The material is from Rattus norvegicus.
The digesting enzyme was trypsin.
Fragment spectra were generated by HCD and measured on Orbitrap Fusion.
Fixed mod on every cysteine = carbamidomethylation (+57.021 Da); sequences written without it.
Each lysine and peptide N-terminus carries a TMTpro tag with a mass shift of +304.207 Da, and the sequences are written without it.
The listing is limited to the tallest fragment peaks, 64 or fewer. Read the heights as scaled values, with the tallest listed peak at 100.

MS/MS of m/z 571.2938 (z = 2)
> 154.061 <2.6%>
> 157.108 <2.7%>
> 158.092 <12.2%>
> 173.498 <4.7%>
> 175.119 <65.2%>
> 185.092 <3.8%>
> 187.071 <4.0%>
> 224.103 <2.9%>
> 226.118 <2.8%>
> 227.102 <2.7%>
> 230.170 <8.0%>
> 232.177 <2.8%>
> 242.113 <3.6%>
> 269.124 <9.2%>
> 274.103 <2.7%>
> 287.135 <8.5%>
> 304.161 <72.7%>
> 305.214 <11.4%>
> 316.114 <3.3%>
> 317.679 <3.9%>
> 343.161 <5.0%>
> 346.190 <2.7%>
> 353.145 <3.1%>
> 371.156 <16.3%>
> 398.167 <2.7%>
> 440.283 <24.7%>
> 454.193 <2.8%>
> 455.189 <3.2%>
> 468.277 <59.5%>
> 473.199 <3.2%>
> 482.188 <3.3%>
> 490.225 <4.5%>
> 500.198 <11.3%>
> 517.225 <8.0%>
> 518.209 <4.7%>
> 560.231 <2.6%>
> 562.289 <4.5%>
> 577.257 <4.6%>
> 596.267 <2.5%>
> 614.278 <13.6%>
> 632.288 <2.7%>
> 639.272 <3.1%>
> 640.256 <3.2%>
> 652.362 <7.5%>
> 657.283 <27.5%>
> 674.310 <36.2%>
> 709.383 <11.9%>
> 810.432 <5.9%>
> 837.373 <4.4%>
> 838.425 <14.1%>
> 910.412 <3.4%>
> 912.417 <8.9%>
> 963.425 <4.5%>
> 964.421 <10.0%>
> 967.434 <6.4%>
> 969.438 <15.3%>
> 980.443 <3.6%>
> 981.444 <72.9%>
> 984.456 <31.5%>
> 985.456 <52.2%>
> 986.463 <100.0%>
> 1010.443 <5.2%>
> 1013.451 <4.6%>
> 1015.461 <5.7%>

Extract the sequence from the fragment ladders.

The precursor's neutral mass is 1140.573 Da, given m/z 571.2938 and charge 2+.

y-ion series, C-terminus onward, starting at 19.018 (water plus a proton):
y1 175.119: +156.101 = R
y2 304.161: +129.042 = E
y 490.225: +186.064 = a gap (could be W, or A + D, or E + G, in either order)
y 577.257: +87.032 = S
y 674.310: +97.053 = P
From the final y ion to the full peptide (MH+): 467.27 = Y with the terminal +304.21

We read the b series from the N-terminus, starting from a proton (1.007):
b1 468.277: +467.270 = Y with the terminal +304.21
b3 652.362: +184.085 = a gap (could be P + S, in either order)
b4 709.383: +57.021 = G
b5 838.425: +129.042 = E
Gap between the last b ion and the whole peptide (MH+, less water): 285.14 = a gap (could be E + R, or V + W, in either order)

The matching sequence is YPSGEER, which has a calculated mass of 1140.574 Da.

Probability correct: 99%
Fragment ions: {"y1-H2O": 157.108, "y1-NH3": 158.092, "y1": 175.119, "internal PS": 185.092, "internal GE": 187.071, "internal PSG-H2O": 224.103, "internal PSG": 242.113, "internal SGE": 274.103, "y2-NH3": 287.135, "y2": 304.161, "cleaved tag": 305.214, "internal GEE": 316.114, "internal PSGE": 371.156, "a1": 440.283, "b1": 468.277, "y4-NH3": 473.199, "y4": 490.225, "internal PSGEE": 500.198, "y5-NH3": 560.231, "precursor-H2O^2": 562.289, "y5": 577.257, "b3": 652.362, "y6-NH3": 657.283, "y6": 674.310, "b4": 709.383, "a5": 810.432, "b5": 838.425}